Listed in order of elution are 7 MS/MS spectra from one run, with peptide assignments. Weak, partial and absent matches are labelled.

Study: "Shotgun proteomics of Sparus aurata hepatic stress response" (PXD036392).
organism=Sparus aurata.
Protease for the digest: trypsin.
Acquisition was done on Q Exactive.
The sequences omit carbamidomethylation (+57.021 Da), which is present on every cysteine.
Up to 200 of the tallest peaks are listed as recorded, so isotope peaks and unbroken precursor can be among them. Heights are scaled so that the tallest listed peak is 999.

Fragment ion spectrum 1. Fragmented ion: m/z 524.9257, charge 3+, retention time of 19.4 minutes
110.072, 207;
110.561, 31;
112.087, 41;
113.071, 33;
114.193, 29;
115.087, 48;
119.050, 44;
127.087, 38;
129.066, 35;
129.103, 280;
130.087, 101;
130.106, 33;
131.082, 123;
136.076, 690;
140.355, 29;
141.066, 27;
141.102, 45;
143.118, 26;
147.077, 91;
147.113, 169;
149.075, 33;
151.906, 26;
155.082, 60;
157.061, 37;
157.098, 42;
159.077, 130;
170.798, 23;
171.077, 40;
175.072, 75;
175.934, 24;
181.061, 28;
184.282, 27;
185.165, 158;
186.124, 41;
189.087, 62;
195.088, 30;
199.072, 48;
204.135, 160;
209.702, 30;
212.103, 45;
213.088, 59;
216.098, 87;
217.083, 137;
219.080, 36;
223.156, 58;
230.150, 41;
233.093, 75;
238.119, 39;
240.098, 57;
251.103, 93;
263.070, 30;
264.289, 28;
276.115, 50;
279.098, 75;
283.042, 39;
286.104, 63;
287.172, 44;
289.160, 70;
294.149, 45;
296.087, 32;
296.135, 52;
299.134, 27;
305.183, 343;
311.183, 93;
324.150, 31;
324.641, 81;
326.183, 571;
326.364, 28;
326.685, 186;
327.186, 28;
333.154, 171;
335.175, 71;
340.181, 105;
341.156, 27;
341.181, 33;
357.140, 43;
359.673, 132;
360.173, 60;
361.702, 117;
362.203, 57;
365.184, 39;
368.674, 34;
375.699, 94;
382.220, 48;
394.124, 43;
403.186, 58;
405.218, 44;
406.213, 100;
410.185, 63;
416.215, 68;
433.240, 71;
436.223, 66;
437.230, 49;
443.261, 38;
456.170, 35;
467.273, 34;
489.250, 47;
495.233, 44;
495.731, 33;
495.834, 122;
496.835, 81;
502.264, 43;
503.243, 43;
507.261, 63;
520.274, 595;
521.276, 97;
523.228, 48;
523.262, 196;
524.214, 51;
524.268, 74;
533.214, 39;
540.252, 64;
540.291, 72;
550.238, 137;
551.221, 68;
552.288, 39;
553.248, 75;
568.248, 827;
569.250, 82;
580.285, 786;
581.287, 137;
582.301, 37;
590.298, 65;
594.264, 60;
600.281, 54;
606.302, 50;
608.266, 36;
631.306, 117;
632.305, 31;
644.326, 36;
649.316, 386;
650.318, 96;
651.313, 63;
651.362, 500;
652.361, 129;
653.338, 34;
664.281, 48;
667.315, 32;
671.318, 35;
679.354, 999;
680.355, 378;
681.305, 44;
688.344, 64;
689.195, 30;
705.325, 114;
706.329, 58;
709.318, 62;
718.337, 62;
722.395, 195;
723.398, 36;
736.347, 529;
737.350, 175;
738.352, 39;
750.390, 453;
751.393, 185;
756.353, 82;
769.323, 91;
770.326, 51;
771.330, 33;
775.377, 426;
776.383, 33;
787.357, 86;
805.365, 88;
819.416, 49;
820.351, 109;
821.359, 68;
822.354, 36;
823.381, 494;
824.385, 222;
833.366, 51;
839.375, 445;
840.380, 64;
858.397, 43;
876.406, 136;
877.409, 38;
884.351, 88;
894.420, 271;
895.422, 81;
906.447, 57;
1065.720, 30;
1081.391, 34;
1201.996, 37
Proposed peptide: GPRPDGVASSESQTGK - high, 99%
Modifications: none | Elemental formula: C63H105N21O26 | Protein match: G3BP stress granule assembly factor 2b (G3BP2, A0A671WR87) | Protein positions: 308-323 | Taxon: Sparus aurata | Measured neutral mass: 1571.755 Da | Residues the ladder does not order: G1-P2, P4-D5
Assigned peaks: 147.113 -> y(1), 204.135 -> y(2), 305.183 -> y(3), 433.240 -> y(4), 520.274 -> y(5), 649.316 -> y(6), 736.347 -> y(7), 368.674 -> y(7)(2+), 823.381 -> y(8), 894.420 -> y(9), 155.082 -> b(2), 311.183 -> b(3), 523.262 -> b(5), 580.285 -> b(6), 679.354 -> b(7), 340.181 -> b(7)(2+), 750.390 -> b(8), 375.699 -> b(8)(2+), 129.103 -> y(1)-H2O, 130.087 -> y(1)-NH3, 186.124 -> y(2)-H2O, 287.172 -> y(3)-H2O, 416.215 -> y(4)-NH3, 502.264 -> y(5)-H2O, 503.243 -> y(5)-NH3, 631.306 -> y(6)-H2O, 718.337 -> y(7)-H2O, 359.673 -> y(7)-H2O(2+), 805.365 -> y(8)-H2O, 403.186 -> y(8)-H2O(2+), 876.406 -> y(9)-H2O, 819.416 -> b(9)-H2O, 906.447 -> b(10)-H2O, 705.325 -> b(15)-NH3(2+), 127.087 -> a(2), 552.288 -> a(6), 651.362 -> a(7), 722.395 -> a(8), 131.082 -> AS-CO internal, 141.066 -> AS-H2O internal, 147.077 -> SS-CO internal, 157.061 -> SS-H2O internal, 157.098 -> GV internal, 159.077 -> AS internal, 175.072 -> SS internal, 189.087 -> SE-CO internal, 199.072 -> SE-H2O internal, 213.088 -> PD internal, 216.098 -> SQ internal, 217.083 -> SE internal, 112.087 -> imm R-NH3, 130.106 -> y(1)-H2O M+1, 360.173 -> y(7)-H2O(2+) M+1, 521.276 -> y(5) M+1, 524.268 -> b(5) M+1, 581.287 -> b(6) M+1, 632.305 -> y(6)-H2O M+1, 650.318 -> y(6) M+1, 652.361 -> a(7) M+1, 680.355 -> b(7) M+1, 723.398 -> a(8) M+1, 737.350 -> y(7) M+1, 738.352 -> y(7) M+2, 751.393 -> b(8) M+1, 824.385 -> y(8) M+1, 877.409 -> y(9)-H2O M+1, 895.422 -> y(9) M+1

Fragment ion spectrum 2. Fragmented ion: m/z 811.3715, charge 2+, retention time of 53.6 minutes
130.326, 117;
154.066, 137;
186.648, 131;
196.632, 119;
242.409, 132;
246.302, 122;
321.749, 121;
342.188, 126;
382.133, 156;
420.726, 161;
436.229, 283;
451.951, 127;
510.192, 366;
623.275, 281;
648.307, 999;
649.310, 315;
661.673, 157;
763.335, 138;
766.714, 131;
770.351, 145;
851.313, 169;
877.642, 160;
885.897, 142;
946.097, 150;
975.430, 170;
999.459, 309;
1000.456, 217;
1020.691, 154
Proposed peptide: (+27.99)-HSEQIHVDPDNFR - fairly high, 90%
Modifications: formylation on the N-terminus | Elemental formula: C69H100N22O24 | Measured neutral mass: 1620.728 Da | Residues the ladder does not order: H1-E3, H6-V7, P9-D10, N11-R13
Assigned peaks: 436.229 -> y(3), 648.307 -> y(5), 763.335 -> y(6), 999.459 -> y(8), 382.133 -> b(3), 510.192 -> b(4), 623.275 -> b(5), 649.310 -> y(5) M+1, 1000.456 -> y(8) M+1

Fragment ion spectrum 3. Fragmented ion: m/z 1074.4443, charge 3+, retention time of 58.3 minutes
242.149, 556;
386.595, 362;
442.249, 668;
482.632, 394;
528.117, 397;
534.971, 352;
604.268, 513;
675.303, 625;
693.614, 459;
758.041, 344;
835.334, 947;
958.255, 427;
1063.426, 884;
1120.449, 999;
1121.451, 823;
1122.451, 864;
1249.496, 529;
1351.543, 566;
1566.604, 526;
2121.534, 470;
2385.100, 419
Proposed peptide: LQSTSEEQTCQYQATDTEGPMCANEADR via the M+1 peak - fairly high, 90%
Modifications: only the fixed ones | Elemental formula: C126H198N38O55S3 | Protein match: Acyl-coenzyme A thioesterase 11 (ACOT11, A0A671XTH7) | Protein positions: 600-627 | Taxon: Sparus aurata | Measured neutral mass: 3220.311 Da (M+1 peak) | Residues the ladder does not order: L1-Q2, S3-A14, T15-T17, P20-M21, N24-R28
Assigned peaks: 604.268 -> y(5), 675.303 -> y(6), 835.334 -> y(7), 1063.426 -> y(9), 1120.449 -> y(10), 1249.496 -> y(11), 1566.604 -> y(14), 242.149 -> b(2), 1121.451 -> y(10) M+1, 1122.451 -> y(10) M+2

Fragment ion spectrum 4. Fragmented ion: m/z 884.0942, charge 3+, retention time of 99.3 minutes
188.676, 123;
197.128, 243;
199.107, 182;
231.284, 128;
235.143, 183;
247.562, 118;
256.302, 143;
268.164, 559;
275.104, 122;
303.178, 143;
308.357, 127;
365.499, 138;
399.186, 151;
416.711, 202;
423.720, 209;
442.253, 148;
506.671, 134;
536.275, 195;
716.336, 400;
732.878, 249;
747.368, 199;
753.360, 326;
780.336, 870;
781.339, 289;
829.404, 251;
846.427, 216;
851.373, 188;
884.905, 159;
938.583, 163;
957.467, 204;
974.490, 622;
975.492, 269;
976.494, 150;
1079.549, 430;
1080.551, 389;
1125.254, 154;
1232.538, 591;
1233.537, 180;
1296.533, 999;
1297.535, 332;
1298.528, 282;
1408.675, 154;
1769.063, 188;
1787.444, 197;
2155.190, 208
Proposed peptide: PATLNSYVQPVALPTSCAPAGTM(+15.99)CK - medium, 75% or PATLNSYVQPVALPTSCAP(+15.99)AGTMCK - very low, 15%
Measured neutral mass: 2649.261 Da
Assigned peaks (top candidate): 780.336 -> y(7), 851.373 -> y(8), 1296.533 -> y(12), 747.368 -> b(7), 846.427 -> b(8), 974.490 -> b(9), 716.336 -> y(7)-CH4SO, 1232.538 -> y(12)-CH4SO, 829.404 -> b(8)-NH3, 957.467 -> b(9)-NH3, 268.164 -> PVA internal, 781.339 -> y(7) M+1, 975.492 -> b(9) M+1, 976.494 -> b(9) M+2, 1233.537 -> y(12)-CH4SO M+1, 1297.535 -> y(12) M+1, 1298.528 -> y(12) M+2

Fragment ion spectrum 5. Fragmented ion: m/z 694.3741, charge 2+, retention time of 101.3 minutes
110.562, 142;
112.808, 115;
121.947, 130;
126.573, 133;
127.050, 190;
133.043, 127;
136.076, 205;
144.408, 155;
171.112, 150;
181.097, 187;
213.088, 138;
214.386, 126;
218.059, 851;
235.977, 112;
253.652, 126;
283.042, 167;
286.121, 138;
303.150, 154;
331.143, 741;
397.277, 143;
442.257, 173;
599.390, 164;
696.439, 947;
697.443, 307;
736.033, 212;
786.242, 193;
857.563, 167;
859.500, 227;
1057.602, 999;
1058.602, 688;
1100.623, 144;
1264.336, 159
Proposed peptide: CGLPTYPPILTR - fairly high, 90%
Modifications: only the fixed ones | Elemental formula: C63H102N16O17S | Measured neutral mass: 1386.734 Da | Termini: one end was not made by the enzyme | Residues the ladder does not order: C1-G2, P4-T5, P8-R12
Assigned peaks: 599.390 -> y(5), 696.439 -> y(6), 859.500 -> y(7), 1057.602 -> y(9), 218.059 -> b(2), 331.143 -> b(3), 133.043 -> a(1), 303.150 -> a(3), 171.112 -> GL internal, 136.076 -> imm Y, 697.443 -> y(6) M+1, 1058.602 -> y(9) M+1

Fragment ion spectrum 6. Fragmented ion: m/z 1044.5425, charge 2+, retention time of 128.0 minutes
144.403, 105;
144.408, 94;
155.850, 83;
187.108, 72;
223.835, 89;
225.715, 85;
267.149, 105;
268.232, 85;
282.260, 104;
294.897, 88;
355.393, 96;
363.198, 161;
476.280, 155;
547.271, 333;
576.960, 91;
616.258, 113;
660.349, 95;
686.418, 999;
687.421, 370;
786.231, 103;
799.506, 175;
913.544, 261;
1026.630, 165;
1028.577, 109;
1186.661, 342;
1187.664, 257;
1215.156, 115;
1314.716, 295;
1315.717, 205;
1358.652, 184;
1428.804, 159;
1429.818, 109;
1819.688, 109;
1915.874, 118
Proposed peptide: SSVSGDQLQCLNIPILSTR - fairly high, 90%
Modifications: only the fixed ones | Elemental formula: C87H150N26O31S | Measured neutral mass: 2087.070 Da | Termini: one end was not made by the enzyme | Residues the ladder does not order: S1-L8, P14-I15, S17-R19
Assigned peaks: 363.198 -> y(3), 476.280 -> y(4), 686.418 -> y(6), 799.506 -> y(7), 913.544 -> y(8), 1026.630 -> y(9), 1186.661 -> y(10), 1314.716 -> y(11), 187.108 -> SV internal, 687.421 -> y(6) M+1, 1187.664 -> y(10) M+1, 1315.717 -> y(11) M+1

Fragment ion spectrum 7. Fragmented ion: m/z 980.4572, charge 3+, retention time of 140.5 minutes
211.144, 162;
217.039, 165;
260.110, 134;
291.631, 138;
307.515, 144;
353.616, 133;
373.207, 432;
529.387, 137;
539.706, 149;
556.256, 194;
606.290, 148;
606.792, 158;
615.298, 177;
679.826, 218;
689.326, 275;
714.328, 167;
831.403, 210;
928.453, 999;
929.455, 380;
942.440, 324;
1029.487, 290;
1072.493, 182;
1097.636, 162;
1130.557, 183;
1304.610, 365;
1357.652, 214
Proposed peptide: PLSTDEALDSLSAGFMSSTTPAAGMQPEK - fairly high, 90%
Modifications: none | Elemental formula: C124H199N31O47S2 | Protein match: Calpastatin (cast, A0A671UB59) | Protein positions: 292-320 | Taxon: Sparus aurata | Measured neutral mass: 2938.350 Da | Residues the ladder does not order: P1-L2, S3-A7, L8-D9, S10-G14, F15-M16, G24-Q26, P27-K29
Assigned peaks: 373.207 -> y(3), 689.326 -> y(6), 831.403 -> y(8), 928.453 -> y(9), 1130.557 -> y(11), 1304.610 -> y(13), 211.144 -> b(2), 714.328 -> b(7), 942.440 -> b(9), 1357.652 -> b(14), 556.256 -> PAAGMQ internal, 929.455 -> y(9) M+1